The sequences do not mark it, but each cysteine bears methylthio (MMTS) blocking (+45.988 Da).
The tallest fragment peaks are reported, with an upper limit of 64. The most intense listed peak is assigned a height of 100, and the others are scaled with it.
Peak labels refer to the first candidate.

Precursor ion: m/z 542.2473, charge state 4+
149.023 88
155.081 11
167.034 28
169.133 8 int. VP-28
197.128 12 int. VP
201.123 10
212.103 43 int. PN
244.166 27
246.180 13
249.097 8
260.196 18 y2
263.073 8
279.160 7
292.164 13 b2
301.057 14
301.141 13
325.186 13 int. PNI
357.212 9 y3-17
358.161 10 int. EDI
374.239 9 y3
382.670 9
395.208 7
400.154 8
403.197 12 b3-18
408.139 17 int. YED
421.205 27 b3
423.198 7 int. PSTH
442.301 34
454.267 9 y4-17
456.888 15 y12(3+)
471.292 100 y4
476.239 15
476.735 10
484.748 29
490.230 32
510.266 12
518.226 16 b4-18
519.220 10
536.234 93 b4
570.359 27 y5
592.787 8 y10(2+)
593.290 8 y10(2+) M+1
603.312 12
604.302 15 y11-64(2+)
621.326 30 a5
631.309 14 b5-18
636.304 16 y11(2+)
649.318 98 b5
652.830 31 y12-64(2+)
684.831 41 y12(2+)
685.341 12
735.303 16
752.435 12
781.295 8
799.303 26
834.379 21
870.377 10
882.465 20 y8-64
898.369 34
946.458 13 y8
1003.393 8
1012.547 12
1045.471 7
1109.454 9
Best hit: KYEDICPSTHNM(ox)DVPNIK
Certainty: firm
Close rivals: none found
Elemental formula: C91H144N24O31S3 | Theoretical neutral mass: 2164.9591 Da | Share of listed intensity explained: 56% | Neutral mass: 2164.960 Da

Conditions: Taxonomy: Homo sapiens. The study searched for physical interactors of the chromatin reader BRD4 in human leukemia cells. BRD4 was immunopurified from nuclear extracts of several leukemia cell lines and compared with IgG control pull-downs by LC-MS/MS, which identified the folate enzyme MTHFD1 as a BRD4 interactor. Conditions of this sample: material: nuclear extract of leukemia cells; extract: BRD4 immunopurification, on-bead digest. Protease used: trypsin. MS2 spectra: HCD, acquired on Q Exactive.